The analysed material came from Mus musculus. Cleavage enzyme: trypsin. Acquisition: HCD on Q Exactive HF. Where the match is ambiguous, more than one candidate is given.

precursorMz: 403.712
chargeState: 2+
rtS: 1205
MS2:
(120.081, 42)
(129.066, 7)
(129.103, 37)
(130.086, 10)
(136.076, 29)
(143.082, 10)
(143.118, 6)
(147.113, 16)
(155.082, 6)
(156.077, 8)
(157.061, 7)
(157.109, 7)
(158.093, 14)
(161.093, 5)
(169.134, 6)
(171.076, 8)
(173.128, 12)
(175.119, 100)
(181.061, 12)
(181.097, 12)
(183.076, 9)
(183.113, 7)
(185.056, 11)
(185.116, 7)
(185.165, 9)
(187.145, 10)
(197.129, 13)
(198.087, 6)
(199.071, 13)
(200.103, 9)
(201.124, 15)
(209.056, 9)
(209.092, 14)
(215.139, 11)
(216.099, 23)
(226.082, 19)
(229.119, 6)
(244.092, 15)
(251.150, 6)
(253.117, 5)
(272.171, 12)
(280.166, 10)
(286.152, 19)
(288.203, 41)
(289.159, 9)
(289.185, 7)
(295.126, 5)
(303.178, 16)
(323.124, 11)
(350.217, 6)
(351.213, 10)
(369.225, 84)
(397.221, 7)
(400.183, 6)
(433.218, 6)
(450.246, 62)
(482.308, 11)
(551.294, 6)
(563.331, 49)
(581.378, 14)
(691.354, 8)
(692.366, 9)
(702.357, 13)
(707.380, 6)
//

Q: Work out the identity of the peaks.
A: 175.119 is y1 +R, 272.171 is y2 +P, 369.225 is y3 +P, 563.331 is y5 +PP, 692.366 is y6 +E, 244.092 is b2 +NE, 157.109 is y1-H2O, 158.093 is y1-NH3, 351.213 is y3-H2O, 226.082 is b2-H2O, 216.099 is a2

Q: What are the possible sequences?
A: NEPPPPR
Estimated confidence: 95%
Other contenders: none in contention

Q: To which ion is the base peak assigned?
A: Assignment for m/z 175.119: y1, i.e. the last residue (R), charge 1+.

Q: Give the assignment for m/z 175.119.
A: Ion: y1. m/z: 175.119. Corresponds to the last residue (R), charge 1+.

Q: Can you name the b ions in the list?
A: b2.

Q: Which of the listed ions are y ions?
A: y1, y2, y3, y5 and y6.